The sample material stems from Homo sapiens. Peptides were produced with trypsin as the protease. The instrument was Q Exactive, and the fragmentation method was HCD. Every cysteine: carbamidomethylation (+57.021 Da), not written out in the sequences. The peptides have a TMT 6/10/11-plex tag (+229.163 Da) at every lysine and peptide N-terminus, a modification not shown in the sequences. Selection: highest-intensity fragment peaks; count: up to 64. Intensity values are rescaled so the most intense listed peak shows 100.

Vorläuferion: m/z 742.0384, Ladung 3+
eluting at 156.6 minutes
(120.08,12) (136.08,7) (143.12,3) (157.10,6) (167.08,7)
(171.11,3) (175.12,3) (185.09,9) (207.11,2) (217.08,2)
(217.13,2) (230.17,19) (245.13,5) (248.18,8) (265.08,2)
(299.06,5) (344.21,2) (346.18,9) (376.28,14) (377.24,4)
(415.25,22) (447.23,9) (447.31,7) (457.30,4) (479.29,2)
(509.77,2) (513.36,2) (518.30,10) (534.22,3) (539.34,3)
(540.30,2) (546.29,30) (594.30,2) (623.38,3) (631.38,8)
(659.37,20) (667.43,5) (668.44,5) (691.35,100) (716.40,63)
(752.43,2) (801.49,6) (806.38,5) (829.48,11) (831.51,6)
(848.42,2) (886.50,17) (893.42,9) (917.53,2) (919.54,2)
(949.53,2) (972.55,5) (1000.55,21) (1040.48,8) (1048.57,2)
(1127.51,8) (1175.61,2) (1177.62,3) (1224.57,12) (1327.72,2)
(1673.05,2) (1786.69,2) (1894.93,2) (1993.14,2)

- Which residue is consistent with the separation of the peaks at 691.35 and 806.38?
  The gap is 115.03, which matches aspartate (D), residue mass 115.03.

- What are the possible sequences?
  GQMLGLGNPSFSDPFTGGGR (near certain, 99%)

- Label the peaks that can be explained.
  y7: 691.35
b5: 716.40
b3: 546.29
b2: 415.25
b8: 1000.55
b4: 659.37
intact tag: 230.17
b7: 886.50
F immonium: 120.08
y12: 1224.57
b6: 829.48
a3: 518.30
y4: 346.18
PS internal: 185.09
y9: 893.42
y5: 447.23
y10: 1040.48
y11: 1127.51
a4: 631.38
PS-H2O internal: 167.08
PS-CO internal: 157.10
a6: 801.49
a8: 972.55
y8: 806.38
PF internal: 245.13
PSFSD internal: 534.22
y1: 175.12
LG-CO internal: 143.12
LG internal: 171.11
PF-CO internal: 217.13
y6: 594.30

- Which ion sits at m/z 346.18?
  For m/z 346.18, the assignment is y4: the last 4 residues (GGGR), charge 1+.

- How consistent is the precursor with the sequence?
  The m/z should be 742.0388 in theory, so the error is -0.5 ppm.

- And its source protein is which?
  Phospholipase A-2-activating protein (PLAA, Q9Y263), residues 457 to 476.

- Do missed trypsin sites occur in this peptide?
  None were missed.